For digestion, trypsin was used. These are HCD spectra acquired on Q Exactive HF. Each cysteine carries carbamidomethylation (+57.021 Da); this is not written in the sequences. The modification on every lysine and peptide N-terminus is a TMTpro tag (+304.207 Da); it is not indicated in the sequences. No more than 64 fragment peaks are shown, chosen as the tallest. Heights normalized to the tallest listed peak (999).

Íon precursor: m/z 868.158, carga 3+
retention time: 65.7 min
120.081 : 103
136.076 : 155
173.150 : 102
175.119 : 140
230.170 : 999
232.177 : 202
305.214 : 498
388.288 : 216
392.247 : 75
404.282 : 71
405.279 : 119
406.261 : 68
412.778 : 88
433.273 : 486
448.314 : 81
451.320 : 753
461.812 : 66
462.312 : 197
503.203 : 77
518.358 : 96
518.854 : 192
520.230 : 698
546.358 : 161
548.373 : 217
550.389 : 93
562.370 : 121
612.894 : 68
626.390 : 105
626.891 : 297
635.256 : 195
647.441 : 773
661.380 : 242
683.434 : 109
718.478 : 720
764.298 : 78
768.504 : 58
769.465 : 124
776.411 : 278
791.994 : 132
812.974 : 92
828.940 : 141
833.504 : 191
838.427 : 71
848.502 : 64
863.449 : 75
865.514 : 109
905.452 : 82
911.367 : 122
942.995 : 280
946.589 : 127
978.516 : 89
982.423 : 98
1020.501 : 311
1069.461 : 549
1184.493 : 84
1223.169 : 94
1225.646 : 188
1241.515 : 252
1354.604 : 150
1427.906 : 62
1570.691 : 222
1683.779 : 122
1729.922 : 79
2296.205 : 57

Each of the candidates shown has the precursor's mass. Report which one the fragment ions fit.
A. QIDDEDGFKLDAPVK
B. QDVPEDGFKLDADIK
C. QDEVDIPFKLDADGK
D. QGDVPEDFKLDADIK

Option A, QIDDEDGFKLDAPVK.

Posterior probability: 0.99
Matched peaks: 451.320 (y1); 550.389 (y2); 647.441 (y3); 718.478 (y4); 833.504 (y5); 946.589 (y6); 791.994 (y9 2+); 433.273 (b1); 546.358 (b2); 661.380 (b3); 776.411 (b4); 905.452 (b5); 828.940 (b9 2+); 942.995 (b11 2+); 978.516 (b12 2+); 405.279 (a1); 518.358 (a2); 120.081 (immonium F); 305.214 (intact tag)